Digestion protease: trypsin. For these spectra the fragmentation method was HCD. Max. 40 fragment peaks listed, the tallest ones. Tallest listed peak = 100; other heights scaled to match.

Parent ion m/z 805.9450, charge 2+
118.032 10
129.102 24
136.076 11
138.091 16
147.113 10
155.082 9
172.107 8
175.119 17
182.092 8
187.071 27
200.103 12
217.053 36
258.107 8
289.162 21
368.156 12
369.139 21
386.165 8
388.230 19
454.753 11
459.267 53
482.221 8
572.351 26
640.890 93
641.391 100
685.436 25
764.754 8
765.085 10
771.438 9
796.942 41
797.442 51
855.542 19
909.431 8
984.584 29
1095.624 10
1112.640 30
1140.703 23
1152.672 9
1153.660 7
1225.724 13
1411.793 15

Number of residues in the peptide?
It has 14 residues.

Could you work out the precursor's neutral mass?
Multiplying (m/z − 1.00728) by 2 gives a neutral mass of 1609.875 Da.

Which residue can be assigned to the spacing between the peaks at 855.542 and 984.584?
Observed 129.042, residue mass 129.043, matched to glutamate (E).

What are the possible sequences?
QAGELQEK(ac)LIAVNR (confidence 90%)

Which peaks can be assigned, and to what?
a2 = 172.107, y1 = 175.119, b2-H2O = 182.092, int(GE) = 187.071, b2 = 200.103, int(QE) = 258.107, y2 = 289.162, b4-H2O = 368.156, b4-NH3 = 369.139, b4 = 386.165, y3 = 388.230, y4 = 459.267, b5-NH3 = 482.221, y5 = 572.351, y6 = 685.436, parent-H2O(2+) = 796.942, parent-H2O(2+) M+1 = 797.442, y7 = 855.542, b8-NH3 = 909.431, y8 = 984.584, y9-NH3 = 1095.624, y9 = 1112.640, y10 = 1225.724, y12 = 1411.793

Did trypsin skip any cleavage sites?
None were missed.

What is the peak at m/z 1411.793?
m/z: 1411.793 | Ion: y12 | Description: the last 12 residues (GELQEKLIAVNR), charge 1+

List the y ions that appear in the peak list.
y1, y2, y3, y4, y5, y6, y7, y8, y9, y10 and y12.